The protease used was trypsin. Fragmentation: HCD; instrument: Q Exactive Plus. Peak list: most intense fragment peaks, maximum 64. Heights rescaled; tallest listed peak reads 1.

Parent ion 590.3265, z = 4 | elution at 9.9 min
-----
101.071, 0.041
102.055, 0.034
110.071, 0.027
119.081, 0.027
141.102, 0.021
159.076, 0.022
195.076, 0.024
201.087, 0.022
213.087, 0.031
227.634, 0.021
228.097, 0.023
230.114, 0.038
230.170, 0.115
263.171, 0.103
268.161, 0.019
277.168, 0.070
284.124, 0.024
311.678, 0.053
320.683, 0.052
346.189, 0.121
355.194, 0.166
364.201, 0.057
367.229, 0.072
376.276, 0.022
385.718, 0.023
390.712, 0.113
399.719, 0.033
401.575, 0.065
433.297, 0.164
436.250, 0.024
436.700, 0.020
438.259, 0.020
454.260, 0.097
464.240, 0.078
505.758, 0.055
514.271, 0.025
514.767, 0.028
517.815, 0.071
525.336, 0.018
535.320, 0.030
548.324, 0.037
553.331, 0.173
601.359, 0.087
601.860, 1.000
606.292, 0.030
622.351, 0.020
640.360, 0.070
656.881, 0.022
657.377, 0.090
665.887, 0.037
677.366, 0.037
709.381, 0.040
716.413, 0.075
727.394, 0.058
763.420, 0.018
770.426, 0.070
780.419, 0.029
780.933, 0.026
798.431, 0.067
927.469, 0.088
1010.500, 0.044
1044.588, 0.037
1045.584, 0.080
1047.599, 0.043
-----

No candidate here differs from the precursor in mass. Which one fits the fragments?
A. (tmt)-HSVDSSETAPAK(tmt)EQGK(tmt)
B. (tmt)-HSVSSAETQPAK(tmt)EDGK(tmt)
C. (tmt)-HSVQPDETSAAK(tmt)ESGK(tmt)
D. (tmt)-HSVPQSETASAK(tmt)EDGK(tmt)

The answer is B. Matched b and y fragment ions: 7 for A, 24 for B, 7 for C and 10 for D.

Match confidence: 99%
Assigned peaks: 101.071 imm Q, 102.055 imm E, 110.071 imm H, 159.076 internal SA, 201.087 internal AE, 227.634 b_2++, 230.114 internal TQ, 230.170 tag ion, 268.161 b_3-H2O++, 277.168 b_3++, 311.678 b_4-H2O++, 320.683 b_4++, 355.194 b_5-H2O++, 364.201 b_5++, 367.229 b_1, 376.276 y_1, 390.712 b_6-H2O++, 399.719 b_6++, 401.575 y_7+++, 433.297 y_2, 436.250 b_2-H2O, 454.260 b_2, 464.240 b_7++, 505.758 b_8-H2O++, 514.767 b_8++, 517.815 y_5++, 525.336 a_3, 535.320 b_3-H2O, 548.324 y_3, 553.331 b_3, 601.860 y_7++, 622.351 b_4-H2O, 640.360 b_4, 656.881 y_8-H2O++, 657.377 y_8-NH3++, 665.887 y_8++, 677.366 y_4, 709.381 b_5-H2O, 716.413 y_9++, 727.394 b_5, 770.426 internal PAK(tmt)ED, 780.419 b_6-H2O, 780.933 y_10++, 798.431 b_6, 927.469 b_7, 1010.500 b_8-H2O